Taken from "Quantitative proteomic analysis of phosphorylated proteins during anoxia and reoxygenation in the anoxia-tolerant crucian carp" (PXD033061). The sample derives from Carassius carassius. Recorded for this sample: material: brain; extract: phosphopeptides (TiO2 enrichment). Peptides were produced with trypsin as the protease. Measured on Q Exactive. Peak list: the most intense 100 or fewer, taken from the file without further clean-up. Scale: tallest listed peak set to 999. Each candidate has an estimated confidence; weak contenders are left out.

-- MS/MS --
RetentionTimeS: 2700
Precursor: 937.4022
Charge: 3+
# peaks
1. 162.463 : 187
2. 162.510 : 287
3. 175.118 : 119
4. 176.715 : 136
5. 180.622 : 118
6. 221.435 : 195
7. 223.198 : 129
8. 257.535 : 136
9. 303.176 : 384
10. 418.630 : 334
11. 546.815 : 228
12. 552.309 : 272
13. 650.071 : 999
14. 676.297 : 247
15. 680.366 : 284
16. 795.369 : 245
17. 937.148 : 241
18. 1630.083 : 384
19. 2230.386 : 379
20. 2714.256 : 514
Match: THSILGAASSADYNNNTQEC(+57.02)EEDQR (confidence 60%); alternatively other (confidence 40%)
Observed mass: 2809.185 Da
Peaks accounted for: y(1) 175.118, y(2) 303.176, y(5) 676.297, b(5) 552.309, b(7) 680.366